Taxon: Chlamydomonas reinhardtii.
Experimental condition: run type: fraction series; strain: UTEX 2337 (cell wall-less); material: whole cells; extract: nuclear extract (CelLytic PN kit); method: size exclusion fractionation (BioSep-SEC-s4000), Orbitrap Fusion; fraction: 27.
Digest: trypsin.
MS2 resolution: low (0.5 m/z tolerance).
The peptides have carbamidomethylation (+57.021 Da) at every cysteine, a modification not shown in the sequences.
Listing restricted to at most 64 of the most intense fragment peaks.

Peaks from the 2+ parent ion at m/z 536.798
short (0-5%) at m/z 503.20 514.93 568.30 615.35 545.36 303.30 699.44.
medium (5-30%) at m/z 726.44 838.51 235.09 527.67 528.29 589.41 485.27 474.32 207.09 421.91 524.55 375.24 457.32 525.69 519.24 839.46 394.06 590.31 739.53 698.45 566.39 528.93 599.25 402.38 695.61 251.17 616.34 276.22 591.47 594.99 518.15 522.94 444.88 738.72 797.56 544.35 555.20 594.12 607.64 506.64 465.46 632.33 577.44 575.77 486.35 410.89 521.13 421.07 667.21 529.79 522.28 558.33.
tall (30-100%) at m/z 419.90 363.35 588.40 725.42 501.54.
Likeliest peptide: AYLHNVVTR [firm]
Intensity explained: 66%
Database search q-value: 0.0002
Species: Chlamydomonas reinhardtii
Precursor neutral mass: 1071.581 Da
Matched peaks:
y2 +TR: 276.22
y3 +V: 375.24
y4 +V: 474.32
y5 +N: 588.40
y6 +H: 725.42
y6++: 363.35
y7 +L: 838.51
y7++: 419.90
y8++ +Y: 501.54
b2 +AY: 235.09
b4 +LH: 485.27
b5 +N: 599.25
b6 +V: 698.45
b7 +V: 797.56
a2: 207.09
y4-NH3 or a4: 457.32
parent-H2O++: 527.67
b4 isotope: 486.35
y5 isotope: 589.41
b6 isotope: 699.44
y6 isotope: 726.44
y7 isotope: 839.46